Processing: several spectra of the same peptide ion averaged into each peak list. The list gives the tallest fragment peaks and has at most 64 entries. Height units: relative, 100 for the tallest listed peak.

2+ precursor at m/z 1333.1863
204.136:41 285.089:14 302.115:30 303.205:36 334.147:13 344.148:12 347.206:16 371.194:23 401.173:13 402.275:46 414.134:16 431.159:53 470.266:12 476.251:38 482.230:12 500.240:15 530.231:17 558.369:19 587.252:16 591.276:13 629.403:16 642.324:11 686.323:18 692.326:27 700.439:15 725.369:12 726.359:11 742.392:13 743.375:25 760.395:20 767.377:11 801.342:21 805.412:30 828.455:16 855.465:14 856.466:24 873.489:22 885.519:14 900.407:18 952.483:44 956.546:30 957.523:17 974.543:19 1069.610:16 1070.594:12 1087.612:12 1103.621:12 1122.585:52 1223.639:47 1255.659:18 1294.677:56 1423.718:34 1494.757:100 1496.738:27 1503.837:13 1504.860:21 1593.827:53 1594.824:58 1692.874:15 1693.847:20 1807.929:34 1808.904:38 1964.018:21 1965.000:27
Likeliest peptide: LAATLAAGNSLEEACFFANAAAGVVVGK (prob. 90%)
Monoisotopic mass: 2664.3581 Da
Bond coverage: 9 of 27
From protein: Bifunctional protein HldE (hldE, P76658)
Protein's organism: Escherichia coli
Assigned peaks: 204.136 -> y2; 303.205 -> y3; 402.275 -> y4; 558.369 -> y6; 629.403 -> y7; 700.439 -> y8; 885.519 -> y10; 956.546 -> y11; 1103.621 -> y12; 1223.639 -> b13-18; 1294.677 -> b14-18

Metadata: Biological source: Escherichia coli. Frag. method: HCD.